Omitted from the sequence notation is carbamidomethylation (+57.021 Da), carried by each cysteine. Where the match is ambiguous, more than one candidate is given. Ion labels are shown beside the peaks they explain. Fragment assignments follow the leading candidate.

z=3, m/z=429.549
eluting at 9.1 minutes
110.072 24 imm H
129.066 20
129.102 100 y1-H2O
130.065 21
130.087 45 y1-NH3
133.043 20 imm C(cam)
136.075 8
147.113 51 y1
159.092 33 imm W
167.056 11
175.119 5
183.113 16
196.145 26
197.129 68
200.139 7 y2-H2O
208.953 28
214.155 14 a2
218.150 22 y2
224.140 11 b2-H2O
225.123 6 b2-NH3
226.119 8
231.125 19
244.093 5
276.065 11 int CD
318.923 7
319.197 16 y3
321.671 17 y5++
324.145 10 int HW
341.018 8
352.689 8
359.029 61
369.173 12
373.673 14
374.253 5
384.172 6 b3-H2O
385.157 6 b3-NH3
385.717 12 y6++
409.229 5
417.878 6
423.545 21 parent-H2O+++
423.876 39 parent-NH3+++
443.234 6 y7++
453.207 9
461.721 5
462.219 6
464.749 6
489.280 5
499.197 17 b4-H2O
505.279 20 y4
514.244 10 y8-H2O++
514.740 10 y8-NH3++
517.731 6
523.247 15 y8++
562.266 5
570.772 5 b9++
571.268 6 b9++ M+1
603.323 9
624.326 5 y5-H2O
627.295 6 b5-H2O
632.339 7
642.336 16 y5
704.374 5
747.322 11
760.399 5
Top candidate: QICDKHWTAK (99%)
Formula: C56H87N17O16S
Calculated monoisotopic mass: 1285.6237 Da
Matched intensity: 57%
Cleavages seen: 8 of 9
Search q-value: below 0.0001
Neutral mass: 1285.625 Da
Residues whose order the peaks leave open: Q1-I2

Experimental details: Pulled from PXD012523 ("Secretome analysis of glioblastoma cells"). The sample derives from Homo sapiens. Experimental condition: strain: LN308 glioblastoma cell line; material: conditioned medium (secretome); medium: serum-free DMEM; extract: ethanol-precipitated proteins, tryptic digest. Peptides were produced with trypsin as the protease. MS2 spectra: HCD, acquired on Q Exactive.